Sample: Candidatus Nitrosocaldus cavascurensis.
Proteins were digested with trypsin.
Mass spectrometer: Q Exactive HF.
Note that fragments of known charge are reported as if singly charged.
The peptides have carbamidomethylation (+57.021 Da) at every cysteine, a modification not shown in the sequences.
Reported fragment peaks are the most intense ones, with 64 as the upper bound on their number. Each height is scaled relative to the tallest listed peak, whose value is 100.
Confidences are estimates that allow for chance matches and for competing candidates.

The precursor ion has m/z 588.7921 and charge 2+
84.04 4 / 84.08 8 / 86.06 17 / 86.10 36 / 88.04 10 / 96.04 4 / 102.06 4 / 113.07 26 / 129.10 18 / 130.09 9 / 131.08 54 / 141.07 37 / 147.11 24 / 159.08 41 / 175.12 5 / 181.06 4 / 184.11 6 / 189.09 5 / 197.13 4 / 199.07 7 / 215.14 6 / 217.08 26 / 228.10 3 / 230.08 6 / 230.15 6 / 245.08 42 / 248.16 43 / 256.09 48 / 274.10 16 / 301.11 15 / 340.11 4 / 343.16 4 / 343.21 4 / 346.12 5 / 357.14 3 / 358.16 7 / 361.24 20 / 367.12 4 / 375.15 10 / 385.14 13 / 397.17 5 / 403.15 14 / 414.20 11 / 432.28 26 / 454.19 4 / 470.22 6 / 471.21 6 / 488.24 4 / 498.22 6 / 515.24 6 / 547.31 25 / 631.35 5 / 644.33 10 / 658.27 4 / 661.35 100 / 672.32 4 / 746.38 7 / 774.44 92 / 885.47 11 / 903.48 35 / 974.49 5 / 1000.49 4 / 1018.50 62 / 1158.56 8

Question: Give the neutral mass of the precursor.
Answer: 1175.570 Da; that is (m/z − 1.00728) times 2.

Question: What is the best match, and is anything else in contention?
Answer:
#1 GTDELNDALTK - confident

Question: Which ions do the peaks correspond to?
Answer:
84.04  imm E-H2O
84.08  imm K-NH3
86.10  imm L/I
88.04  imm D
102.06  imm E
129.10  y1-H2O
130.09  y1-NH3
131.08  a2
141.07  b2-H2O
147.11  y1
159.08  b2
189.09  int. TD-CO
197.13  int. LT-H2O
199.07  int. TD-H2O
215.14  int. LT
217.08  int. TD
230.08  int. ND
230.15  y2-H2O
245.08  int. DE
248.16  y2
256.09  b3-H2O
274.10  b3
301.11  int. NDA
343.16  int. LND
346.12  int. TDE
358.16  int. DEL
361.24  y3
375.15  a4
385.14  b4-H2O
403.15  b4
414.20  int. LNDA
432.28  y4
498.22  b5-H2O
547.31  y5
644.33  y6-NH3
661.35  y6
774.44  y7
885.47  y8-H2O
903.48  y8
1000.49  y9-H2O
1018.50  y9

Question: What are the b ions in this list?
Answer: b2, b3 and b4.

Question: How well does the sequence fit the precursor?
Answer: The theoretical value, m/z 588.7908, yields a relative error of +2.3 ppm.

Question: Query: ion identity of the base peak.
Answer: The peak at m/z 661.35 is y6: the last 6 residues (NDALTK), charge 1+.